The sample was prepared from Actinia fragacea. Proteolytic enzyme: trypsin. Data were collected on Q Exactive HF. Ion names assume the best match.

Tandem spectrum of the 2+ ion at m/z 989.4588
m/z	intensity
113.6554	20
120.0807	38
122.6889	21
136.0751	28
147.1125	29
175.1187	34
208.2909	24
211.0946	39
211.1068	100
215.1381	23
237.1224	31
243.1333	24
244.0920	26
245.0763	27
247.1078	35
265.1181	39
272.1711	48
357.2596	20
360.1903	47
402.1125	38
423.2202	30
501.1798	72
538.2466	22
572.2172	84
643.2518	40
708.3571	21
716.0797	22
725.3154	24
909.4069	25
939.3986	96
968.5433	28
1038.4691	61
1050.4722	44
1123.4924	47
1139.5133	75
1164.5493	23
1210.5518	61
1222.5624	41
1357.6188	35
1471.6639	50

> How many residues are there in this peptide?
Residues: 17.

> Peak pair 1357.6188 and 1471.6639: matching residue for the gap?
The spacing comes out at 114.0451. That corresponds to asparagine (N), residue mass 114.0429.

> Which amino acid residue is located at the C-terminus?
It is lysine (K).

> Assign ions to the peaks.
[(147.1125, "y1 +K"), (423.2202, "y3 +FE"), (538.2466, "y4 +D"), (939.3986, "y8"), (1038.4691, "y9 +V"), (1139.5133, "y10 +T"), (1210.5518, "y11 +A"), (1357.6188, "y12 +F"), (1471.6639, "y13 +N"), (265.1181, "b2 +YT"), (247.1078, "b2-H2O"), (360.1903, "b3-H2O"), (237.1224, "a2"), (215.1381, "internal-TL"), (243.1333, "internal-LE"), (244.0920, "internal-EN"), (245.0763, "internal-ED"), (120.0807, "imm. F"), (136.0751, "imm. Y")]

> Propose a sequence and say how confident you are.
{"YTLENFATVSQGEDFEK": 0.99}

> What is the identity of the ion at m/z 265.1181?
mz=265.1181; ion=b2; description=the first 2 residues (YT), charge 1+

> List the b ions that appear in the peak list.
b2.

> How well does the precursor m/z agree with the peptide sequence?
A theoretical m/z of 989.4575 puts the error at +1.4 ppm.